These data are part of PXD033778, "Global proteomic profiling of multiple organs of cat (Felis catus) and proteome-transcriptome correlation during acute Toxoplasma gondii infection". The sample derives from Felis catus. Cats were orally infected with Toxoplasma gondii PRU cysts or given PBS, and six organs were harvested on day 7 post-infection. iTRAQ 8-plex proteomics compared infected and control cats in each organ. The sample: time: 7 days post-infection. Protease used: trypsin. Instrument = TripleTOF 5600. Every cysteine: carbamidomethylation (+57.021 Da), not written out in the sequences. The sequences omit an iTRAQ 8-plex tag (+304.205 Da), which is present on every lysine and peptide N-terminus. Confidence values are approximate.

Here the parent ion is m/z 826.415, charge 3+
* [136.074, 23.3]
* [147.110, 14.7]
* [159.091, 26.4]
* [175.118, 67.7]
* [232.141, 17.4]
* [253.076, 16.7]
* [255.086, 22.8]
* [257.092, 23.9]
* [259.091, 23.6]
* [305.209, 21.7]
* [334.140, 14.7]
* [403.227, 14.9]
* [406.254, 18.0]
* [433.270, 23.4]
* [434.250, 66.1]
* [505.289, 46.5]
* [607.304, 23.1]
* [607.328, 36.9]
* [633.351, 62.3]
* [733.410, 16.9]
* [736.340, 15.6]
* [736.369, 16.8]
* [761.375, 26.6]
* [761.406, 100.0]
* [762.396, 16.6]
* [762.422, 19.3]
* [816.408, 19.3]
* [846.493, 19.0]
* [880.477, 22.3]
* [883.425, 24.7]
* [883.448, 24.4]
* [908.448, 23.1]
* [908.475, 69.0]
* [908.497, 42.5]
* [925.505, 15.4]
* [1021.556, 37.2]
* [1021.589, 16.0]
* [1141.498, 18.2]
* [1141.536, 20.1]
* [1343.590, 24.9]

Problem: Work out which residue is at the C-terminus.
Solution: That is arginine (R).

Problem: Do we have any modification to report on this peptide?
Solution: No modification to report.

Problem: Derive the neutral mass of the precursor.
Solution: 2476.223 Da, found by subtracting 1.00728 from the m/z and multiplying the difference by 3.

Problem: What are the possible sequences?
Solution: EAQQFIISDEEFEGFLDR
Estimated confidence: 0.90

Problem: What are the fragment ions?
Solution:
761.406,b4
908.475,b5
175.118,y1
434.250,b1
633.351,b3
505.289,b2
1021.556,b6
883.425,y7
259.091,internal EE
880.477,a5
305.209,intact tag
1141.498,y9
406.254,a1
733.410,a4
736.369,y6
403.227,y3
334.140,internal FEG

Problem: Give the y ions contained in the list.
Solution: y1, y3, y6, y7 and y9.

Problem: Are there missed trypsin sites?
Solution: No site was missed.